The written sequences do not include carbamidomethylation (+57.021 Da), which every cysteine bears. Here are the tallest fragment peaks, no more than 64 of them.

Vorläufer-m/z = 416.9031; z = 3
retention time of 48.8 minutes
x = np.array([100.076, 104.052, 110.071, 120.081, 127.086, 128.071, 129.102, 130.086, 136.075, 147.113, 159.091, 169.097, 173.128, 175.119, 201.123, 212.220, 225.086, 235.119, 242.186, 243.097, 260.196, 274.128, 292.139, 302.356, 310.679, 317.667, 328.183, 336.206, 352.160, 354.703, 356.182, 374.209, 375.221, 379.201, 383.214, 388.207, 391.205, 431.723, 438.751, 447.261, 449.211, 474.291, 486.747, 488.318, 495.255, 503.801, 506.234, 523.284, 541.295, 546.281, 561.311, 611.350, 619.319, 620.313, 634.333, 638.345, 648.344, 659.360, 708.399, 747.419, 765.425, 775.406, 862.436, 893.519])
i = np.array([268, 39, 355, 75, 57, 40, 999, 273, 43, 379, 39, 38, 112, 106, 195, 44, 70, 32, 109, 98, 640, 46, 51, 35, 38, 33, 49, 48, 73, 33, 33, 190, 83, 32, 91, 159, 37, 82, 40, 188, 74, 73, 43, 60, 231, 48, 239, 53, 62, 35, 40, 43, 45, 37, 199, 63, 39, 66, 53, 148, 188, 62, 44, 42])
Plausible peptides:
  (fo)-VDLKGPHVDLK [90%]
Modified residues: formylation on the N-terminus; Formula: C56H93N15O17; Explained intensity: 76%; Bond coverage: 10 of 10; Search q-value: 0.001; Taxon: Mus musculus; Observed mass: 1247.687 Da
Peak labels:
129.102	y1-H2O
260.196	y2
147.113	y1
110.071	Imm-H
130.086	y1-NH3
100.076	a1
495.255	b9++
374.209	y7-H2O++
447.261	y8++
765.425	y7
388.207	b7++
747.419	y7-H2O
242.186	y2-H2O
243.097	b2
383.214	y7++
375.221	y3
449.211	internal-PHVD
352.160	internal-HVD
474.291	y4
225.086	b2-H2O
638.345	b6
541.295	b5
775.406	b7
523.284	b5-H2O
708.399	y6
292.139	internal-GPH
328.183	a3
503.801	y9++
336.206	y9+++
486.747	b9-NH3++
611.350	y5
893.519	y8
128.071	b1
561.311	y10++
438.751	y8-NH3++
391.205	internal-GPHV
354.703	y6++
356.182	b3
235.119	internal-PH
379.201	b7-H2O++

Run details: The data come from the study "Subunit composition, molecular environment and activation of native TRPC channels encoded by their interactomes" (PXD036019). The study's record names Mus musculus and Rattus norvegicus. The sample: material: brain plasma membrane-enriched fraction; genotype: TRPC1 knockout; treatment: affinity purification with anti-TRPC1 antibodies (1A+1B); extract: solubilised in ComplexioLyte CL-91. Protease: trypsin.